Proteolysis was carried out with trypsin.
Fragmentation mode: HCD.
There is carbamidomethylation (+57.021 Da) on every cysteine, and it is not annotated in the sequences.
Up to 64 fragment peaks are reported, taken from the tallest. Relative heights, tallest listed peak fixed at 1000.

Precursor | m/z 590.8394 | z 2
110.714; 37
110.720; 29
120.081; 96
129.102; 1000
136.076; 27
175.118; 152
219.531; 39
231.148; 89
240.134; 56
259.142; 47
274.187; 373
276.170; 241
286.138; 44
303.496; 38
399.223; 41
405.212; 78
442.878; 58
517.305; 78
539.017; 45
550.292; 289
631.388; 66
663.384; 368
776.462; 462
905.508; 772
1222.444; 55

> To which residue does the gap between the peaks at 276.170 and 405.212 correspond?
Difference 129.042, in line with glutamate (E) (residue mass 129.043).

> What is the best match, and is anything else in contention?
FKELIFQ(+0.98)VR
Reliability: 0.99

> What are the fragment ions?
120.081: immonium F, 175.118: y1, 259.142: b2-NH3, 274.187: y2, 276.170: b2, 405.212: b3, 517.305: y8^2, 550.292: y4, 663.384: y5, 776.462: y6, 905.508: y7

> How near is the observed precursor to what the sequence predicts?
The calculated m/z is 590.8399, so the error is -0.8 ppm.

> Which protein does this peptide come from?
GTP-binding protein Rit2 (RIT2, Q99578), residues 113 to 121.

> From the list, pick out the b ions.
b2 and b3.

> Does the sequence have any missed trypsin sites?
No cut occurred after K2, so the count is 1.